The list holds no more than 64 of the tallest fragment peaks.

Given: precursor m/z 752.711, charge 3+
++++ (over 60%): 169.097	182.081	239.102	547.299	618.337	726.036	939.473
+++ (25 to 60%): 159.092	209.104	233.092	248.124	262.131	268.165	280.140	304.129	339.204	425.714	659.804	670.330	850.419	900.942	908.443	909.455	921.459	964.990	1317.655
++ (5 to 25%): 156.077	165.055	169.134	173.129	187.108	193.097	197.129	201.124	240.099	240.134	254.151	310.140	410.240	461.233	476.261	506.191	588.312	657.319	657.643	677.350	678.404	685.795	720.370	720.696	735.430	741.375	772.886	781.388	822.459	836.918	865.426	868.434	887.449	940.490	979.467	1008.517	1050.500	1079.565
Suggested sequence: HAAPVAAYSAPAVAAYGHGIAAGY 99%
Theoretical neutral mass: 2255.1124 Da | Intensity explained: 54% | Observed mass: 2255.111 Da
Fragment matches: internal-AP = 169.097 | internal-PV-CO = 169.134 | y_1 = 182.081 | internal-PV = 197.129 | b_2 = 209.104 | y_2 = 239.102 | internal-AAP = 240.134 | b_3-H2O = 262.131 | internal-APV = 268.165 | b_3 = 280.140 | y_3 = 310.140 | internal-AAPV = 339.204 | internal-PAVAA = 410.240 | b_9-H2O^2 = 425.714 | b_10-H2O^2 = 461.233 | b_5 = 476.261 | b_6 = 547.299 | b_7 = 618.337 | b_8 = 781.388 | b_9-H2O = 850.419 | b_9 = 868.434 | b_10-H2O = 921.459 | b_10 = 939.473 | b_21-H2O^2 = 964.990 | y_10 = 979.467 | y_11 = 1050.500 | y_14 = 1317.655

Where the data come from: The sample originates from Hermetia illucens. Sample conditions: material: whole larvae; time: fifth-instar larvae, 24 h after challenge; treatment: untreated control; extract: 8 M urea lysate, ultrafiltration filtrate (peptides). Digestion protocol: none (no protease). Spectra were recorded on Q Exactive HF-X using HCD fragmentation.